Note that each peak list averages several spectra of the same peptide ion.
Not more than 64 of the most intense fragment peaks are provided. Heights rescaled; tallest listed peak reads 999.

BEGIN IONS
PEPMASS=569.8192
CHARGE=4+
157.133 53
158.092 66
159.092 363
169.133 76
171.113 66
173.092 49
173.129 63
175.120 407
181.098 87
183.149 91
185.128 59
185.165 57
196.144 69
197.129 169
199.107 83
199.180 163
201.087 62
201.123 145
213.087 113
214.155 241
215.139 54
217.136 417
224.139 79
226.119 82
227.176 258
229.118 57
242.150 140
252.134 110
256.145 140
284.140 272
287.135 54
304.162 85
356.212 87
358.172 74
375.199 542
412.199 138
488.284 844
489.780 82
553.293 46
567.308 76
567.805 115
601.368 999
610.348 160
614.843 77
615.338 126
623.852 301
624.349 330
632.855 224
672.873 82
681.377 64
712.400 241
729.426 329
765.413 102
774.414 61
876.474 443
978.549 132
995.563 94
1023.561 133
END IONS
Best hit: QLFDKLHLPTAPWQLLAER [99%]
Mods: none
Bond coverage: 10 of 18
Protein: N5-carboxyaminoimidazole ribonucleotide synthase (purK, P09029)
Stretches of unproven order: Q1-L2, F3-L8, P9-A11
Annotated peaks:
m/z 157.13: int(LA-CO)
m/z 158.09: y1-NH3
m/z 159.09: Imm-W
m/z 171.11: int(PT-CO)
m/z 173.09: int(TA)
m/z 175.12: y1
m/z 181.10: int(PT-H2O)
m/z 185.13: int(LA)
m/z 199.11: int(PT)
m/z 199.18: int(LL-CO)
m/z 201.09: int(AE)
m/z 214.16: a2
m/z 224.14: b2-H2O
m/z 227.18: int(LL)
m/z 242.15: b2
m/z 256.15: int(PW-CO)
m/z 284.14: int(PW)
m/z 287.14: y2-NH3
m/z 304.16: y2
m/z 356.21: y6-H2O++
m/z 358.17: y3-NH3
m/z 375.20: y3
m/z 412.20: int(PWQ)
m/z 488.28: y4
m/z 601.37: y5
m/z 623.85: b11-H2O++
m/z 624.35: b11-NH3++
m/z 632.86: b11++
m/z 672.87: b12-NH3++
m/z 681.38: b12++
m/z 712.40: y6-NH3
m/z 729.43: y6
m/z 765.41: b13-H2O++
m/z 774.41: b13++
m/z 978.55: b8-NH3
m/z 995.56: b8

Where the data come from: The sample under study is from Escherichia coli. Fragmentation = HCD.